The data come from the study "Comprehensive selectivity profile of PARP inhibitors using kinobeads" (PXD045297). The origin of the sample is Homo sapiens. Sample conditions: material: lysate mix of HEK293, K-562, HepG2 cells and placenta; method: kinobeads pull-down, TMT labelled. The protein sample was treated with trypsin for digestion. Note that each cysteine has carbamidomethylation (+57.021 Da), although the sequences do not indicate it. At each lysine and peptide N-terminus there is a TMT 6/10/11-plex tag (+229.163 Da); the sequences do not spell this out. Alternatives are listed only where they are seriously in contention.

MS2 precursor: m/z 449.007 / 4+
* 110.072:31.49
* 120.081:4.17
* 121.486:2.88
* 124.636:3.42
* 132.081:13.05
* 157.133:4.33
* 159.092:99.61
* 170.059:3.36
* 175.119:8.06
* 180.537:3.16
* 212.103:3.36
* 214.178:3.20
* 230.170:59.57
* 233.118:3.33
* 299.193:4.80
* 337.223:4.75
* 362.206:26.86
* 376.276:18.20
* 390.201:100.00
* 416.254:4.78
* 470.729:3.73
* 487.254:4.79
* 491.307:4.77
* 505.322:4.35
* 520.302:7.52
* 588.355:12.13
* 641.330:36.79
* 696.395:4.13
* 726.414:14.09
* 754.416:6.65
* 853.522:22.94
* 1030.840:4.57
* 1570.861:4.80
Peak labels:
immonium H: 110.072
immonium W: 159.092
y1: 175.119
intact tag: 230.170
a1: 362.206
b1: 390.201
b2: 487.254
y6²⁺: 520.302
b4: 641.330
a5: 726.414
b5: 754.416
y5: 853.522
Proposed peptide: CPPGIWPSHKR
Reliability: 0.99
Formula: C76[13C]8H131N21[15N]2O18S
Share of listed intensity explained: 78%
Bond coverage: 6 of 10
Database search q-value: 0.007
Source protein: Cyclin-G-associated kinase (GAK, O14976)
Taxon: Homo sapiens
Observed mass: 1791.999 Da
Order not fixed by the main ion series: P3-G4, P7-K10